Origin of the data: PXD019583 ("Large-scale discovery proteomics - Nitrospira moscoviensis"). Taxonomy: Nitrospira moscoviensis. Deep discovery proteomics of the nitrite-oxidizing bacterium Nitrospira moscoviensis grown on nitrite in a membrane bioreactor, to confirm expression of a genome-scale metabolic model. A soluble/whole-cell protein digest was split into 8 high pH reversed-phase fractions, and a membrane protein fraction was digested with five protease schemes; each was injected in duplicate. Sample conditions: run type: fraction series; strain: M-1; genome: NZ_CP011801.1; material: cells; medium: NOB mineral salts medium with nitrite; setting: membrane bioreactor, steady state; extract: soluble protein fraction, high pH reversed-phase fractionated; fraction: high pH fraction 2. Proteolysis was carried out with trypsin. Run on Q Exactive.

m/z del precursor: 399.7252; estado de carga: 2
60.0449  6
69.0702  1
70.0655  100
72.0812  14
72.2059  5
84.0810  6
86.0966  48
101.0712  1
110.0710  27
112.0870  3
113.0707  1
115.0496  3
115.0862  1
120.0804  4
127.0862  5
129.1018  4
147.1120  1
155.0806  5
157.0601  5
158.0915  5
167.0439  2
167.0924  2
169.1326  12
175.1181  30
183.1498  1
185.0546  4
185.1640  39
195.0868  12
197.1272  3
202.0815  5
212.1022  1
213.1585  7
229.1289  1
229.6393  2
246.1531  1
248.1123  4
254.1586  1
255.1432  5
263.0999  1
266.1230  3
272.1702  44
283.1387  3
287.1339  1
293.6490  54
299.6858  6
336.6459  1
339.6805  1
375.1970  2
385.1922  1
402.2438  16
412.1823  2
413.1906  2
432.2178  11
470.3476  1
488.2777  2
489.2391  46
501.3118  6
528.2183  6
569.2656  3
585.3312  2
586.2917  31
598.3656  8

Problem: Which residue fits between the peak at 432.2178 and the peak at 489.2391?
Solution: Peak-to-peak difference 57.0213; matches glycine (G), residue mass 57.0215.

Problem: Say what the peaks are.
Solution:
ion	m/z
y1	175.12
y3	375.20
y4	432.22
y5	489.24
y6	586.29
y6²⁺	293.65
b2	213.16
y1-NH3	158.09
y2-NH3	287.13
y6-NH3	569.27
a2	185.16
internal GG	115.05
internal PG-CO	127.09
internal PG	155.08
internal VP-CO	169.13
internal VP	197.13
internal PGG	212.10
internal PGGA	283.14
internal PGGAE	412.18
P immonium	70.07
V immonium	72.08
L/I immonium	86.10
R-NH3 immonium	112.09

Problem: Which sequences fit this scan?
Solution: {"IVPGGAER": 0.99}

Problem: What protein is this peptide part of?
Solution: 2-C-methyl-D-erythritol 4-phosphate cytidylyltransferase (ispD, A0A0K2GGX3), residues 62 to 69.

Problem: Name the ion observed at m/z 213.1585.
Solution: The ion b2 accounts for m/z 213.1585: the first 2 residues (IV), charge 1+.

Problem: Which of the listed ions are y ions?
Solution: y1, y3, y4, y5 and y6.